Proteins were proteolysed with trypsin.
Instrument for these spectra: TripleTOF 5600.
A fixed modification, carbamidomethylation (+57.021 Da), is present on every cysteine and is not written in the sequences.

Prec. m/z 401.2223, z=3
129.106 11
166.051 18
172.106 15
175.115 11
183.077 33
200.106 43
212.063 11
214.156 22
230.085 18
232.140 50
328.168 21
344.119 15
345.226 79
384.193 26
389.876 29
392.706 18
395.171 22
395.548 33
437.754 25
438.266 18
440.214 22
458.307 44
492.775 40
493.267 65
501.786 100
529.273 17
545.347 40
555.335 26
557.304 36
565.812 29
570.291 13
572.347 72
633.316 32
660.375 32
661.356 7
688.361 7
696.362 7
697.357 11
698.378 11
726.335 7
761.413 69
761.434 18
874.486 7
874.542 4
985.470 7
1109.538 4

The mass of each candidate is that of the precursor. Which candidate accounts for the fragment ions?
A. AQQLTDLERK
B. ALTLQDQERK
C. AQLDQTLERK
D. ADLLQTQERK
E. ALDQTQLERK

A
The counts of b and y ions that match are 9 for A, 1 for B, 4 for C, 2 for D and 2 for E.

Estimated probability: 99%
Fragment ions:
545.347 → y4
660.375 → y5
761.413 → y6
874.486 → y7
437.754 → y7^2
501.786 → y8^2
565.812 → y9^2
200.106 → b2
328.168 → b3
492.775 → y8-18^2
493.267 → y8-17^2
557.304 → y9-17^2
183.077 → b2-17
172.106 → a2
395.548 → precursor-17^3